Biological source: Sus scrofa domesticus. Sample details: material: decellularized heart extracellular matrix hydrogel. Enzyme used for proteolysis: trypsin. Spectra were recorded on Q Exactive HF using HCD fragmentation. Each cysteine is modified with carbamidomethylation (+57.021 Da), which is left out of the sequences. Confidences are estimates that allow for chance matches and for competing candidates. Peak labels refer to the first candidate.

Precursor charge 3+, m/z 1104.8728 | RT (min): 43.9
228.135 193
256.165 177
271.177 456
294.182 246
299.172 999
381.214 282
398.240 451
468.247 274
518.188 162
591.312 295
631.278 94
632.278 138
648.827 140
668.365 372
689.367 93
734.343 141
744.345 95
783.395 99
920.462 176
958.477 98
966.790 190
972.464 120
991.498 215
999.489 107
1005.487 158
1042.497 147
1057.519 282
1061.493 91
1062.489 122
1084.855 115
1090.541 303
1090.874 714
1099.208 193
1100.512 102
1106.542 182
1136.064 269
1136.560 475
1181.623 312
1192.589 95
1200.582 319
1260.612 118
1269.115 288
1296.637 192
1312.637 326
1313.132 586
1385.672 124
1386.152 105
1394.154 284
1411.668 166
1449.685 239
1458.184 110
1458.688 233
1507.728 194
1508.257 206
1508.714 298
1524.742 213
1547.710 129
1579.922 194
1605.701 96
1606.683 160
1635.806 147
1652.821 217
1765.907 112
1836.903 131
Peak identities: 228.135 internal VQ, 256.165 internal GVV, 271.177 a3+, 294.182 y2+, 299.172 b3+, 381.214 y3+, 398.240 b4+, 468.247 y4+, 591.312 y10++, 648.827 y11++, 668.365 y6+, 689.367 b6+, 783.395 y7+, 1005.487 y26+++, 1042.497 b9+, 1057.519 y28+++, 1099.208 parent-NH3+++, 1136.064 y20++, 1136.560 y20++ isotope, 1181.623 y10+, 1200.582 b11+, 1260.612 y22-NH3++, 1269.115 y22++, 1296.637 y11+, 1312.637 y23++, 1313.132 y23++ isotope, 1394.154 y24++, 1411.668 y12+, 1449.685 y25-NH3++, 1458.184 y25++, 1458.688 b13-H2O+, 1507.728 y26++, 1524.742 y13+, 1547.710 b14+, 1635.806 y14-NH3+, 1652.821 y14+, 1765.907 y15+
ID: [Carbamyl]-VGVVQYSHEGTFEAIQLDDERIDSLSSFK (strong, 85%)
Mods: carbamylation on the N-terminus; Error: +0.6 ppm; Matched intensity: 68%